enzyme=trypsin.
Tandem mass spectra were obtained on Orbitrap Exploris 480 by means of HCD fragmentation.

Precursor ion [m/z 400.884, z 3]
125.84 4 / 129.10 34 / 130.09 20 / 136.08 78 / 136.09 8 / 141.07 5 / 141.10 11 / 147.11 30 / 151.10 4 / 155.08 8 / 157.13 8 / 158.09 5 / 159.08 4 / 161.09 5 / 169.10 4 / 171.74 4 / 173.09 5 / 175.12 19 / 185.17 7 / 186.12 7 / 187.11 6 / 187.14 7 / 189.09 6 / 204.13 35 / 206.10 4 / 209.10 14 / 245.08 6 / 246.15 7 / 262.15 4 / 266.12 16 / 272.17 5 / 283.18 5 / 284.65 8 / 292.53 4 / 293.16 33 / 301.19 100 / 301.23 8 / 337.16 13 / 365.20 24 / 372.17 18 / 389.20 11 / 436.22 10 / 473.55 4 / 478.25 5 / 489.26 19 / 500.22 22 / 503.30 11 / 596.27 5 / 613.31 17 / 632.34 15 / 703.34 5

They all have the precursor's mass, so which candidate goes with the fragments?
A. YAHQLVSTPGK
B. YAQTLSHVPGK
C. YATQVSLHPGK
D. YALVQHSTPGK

A (YAHQLVSTPGK). Matched b and y ion counts: 8 for A, 4 for B, 4 for C and 5 for D.

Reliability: firm
Explained peaks: y1-H2O+ 129.10, y1-NH3+ 130.09, immonium Y 136.08, y1+ 147.11, y3++ 151.10, internal PG 155.08, internal ST-CO 161.09, y2-H2O+ 186.12, y2-NH3+ 187.11, internal ST 189.09, y2+ 204.13, internal AH 209.10, internal HQ 266.12, y3+ 301.19, internal AHQ 337.16, b3+ 372.17, y5+ 489.26, b4+ 500.22, b5+ 613.31